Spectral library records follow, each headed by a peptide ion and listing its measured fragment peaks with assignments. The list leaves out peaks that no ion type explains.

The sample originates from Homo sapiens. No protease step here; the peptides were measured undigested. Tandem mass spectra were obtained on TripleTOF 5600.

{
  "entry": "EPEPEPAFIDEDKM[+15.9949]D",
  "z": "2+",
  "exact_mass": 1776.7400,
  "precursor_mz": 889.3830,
  "peakList": {"199.1090": [23, "a2"], "209.0900": [47, "b2-H2O"], "227.1000": [68, "b2"], "345.1780": [17, "y3-CH4SO"], "356.1500": [20, "b3"], "409.1790": [17, "y3"], "564.2280": [18, "b5-H2O"], "653.2560": [17, "y5"], "768.2710": [20, "y6"], "1028.4399": [29, "y8"], "1132.5280": [22, "y10-CH4SO"], "1196.5140": [100, "y10"], "1358.6160": [24, "y12-CH4SO"], "1422.5909": [45, "y12"]}
}
Probability: 99%